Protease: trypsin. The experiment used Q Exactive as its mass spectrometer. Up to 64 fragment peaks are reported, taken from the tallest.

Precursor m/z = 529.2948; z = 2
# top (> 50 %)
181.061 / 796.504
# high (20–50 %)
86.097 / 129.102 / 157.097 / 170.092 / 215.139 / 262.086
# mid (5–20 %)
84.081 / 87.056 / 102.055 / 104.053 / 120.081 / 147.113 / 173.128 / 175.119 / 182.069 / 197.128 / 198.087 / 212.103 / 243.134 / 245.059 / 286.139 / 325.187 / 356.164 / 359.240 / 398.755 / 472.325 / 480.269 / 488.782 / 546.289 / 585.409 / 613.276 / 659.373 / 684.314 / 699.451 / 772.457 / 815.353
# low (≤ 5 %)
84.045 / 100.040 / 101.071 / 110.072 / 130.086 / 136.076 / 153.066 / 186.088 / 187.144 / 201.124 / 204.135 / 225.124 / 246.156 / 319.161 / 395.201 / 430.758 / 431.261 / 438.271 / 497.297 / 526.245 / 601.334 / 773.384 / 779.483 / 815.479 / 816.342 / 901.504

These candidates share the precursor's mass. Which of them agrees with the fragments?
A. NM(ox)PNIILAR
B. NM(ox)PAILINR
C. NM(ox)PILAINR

Result: A, NM(ox)PNIILAR.

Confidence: 99%
Assigned peaks:
y1: 175.119
y2: 246.156
y3: 359.240
y4: 472.325
y5: 585.409
y6: 699.451
y7: 796.504
y7(2+): 398.755
b2: 262.086
y7-NH3: 779.483
b2-CH4SO: 198.087
b2-NH3: 245.059
a1: 87.056
precursor-CH4SO(2+): 497.297
int PNI: 325.187
int PNII: 438.271
immonium L/I: 86.097
immonium M: 104.053